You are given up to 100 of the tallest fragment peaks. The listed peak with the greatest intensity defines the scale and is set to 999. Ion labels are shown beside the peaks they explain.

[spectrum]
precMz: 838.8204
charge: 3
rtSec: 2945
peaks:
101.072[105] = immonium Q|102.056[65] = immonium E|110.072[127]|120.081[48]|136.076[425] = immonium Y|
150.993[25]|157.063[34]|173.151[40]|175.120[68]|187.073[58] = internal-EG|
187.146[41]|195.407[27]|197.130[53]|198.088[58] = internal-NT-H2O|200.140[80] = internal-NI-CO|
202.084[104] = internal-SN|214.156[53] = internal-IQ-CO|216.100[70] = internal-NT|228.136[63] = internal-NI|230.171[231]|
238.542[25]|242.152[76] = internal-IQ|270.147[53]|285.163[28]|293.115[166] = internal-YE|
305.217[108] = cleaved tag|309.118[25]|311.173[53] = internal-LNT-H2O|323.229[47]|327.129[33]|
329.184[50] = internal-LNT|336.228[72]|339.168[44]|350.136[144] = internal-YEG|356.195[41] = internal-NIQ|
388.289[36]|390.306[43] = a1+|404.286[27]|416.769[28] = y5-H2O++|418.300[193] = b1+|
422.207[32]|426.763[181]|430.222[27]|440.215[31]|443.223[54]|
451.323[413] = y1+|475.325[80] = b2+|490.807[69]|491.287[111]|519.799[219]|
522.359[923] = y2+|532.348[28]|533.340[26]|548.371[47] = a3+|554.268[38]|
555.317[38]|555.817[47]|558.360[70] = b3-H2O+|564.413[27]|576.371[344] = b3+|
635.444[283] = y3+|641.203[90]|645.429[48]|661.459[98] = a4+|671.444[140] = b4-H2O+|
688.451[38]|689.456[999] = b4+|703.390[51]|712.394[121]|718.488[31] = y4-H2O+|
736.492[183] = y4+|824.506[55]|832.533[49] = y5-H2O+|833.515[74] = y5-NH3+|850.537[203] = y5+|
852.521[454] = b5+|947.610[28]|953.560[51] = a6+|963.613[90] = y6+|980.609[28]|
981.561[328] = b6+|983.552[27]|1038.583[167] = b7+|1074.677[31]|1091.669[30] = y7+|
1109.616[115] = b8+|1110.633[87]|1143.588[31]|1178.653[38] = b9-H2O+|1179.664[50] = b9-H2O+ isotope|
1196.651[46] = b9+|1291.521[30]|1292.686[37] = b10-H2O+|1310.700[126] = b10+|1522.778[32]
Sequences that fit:
1. [TMTpro]-IGTIYEGASNIQLNTIAK[TMTpro], probability 99%
Mods: a TMTpro tag on the N-terminus and a TMTpro tag on K18 | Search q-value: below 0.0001 | Protein match: Short/branched chain specific acyl-CoA dehydrogenase, mitochondrial (Acadsb, Q9DBL1) | Organism: Mus musculus | Observed mass: 2513.439 Da | Residues whose order the peaks leave open: none

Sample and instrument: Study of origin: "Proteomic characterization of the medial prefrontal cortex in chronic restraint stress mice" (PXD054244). The sample derives from Mus musculus. The sample: material: medial prefrontal cortex. Digest: trypsin. Acquisition was done on Orbitrap Fusion Lumos.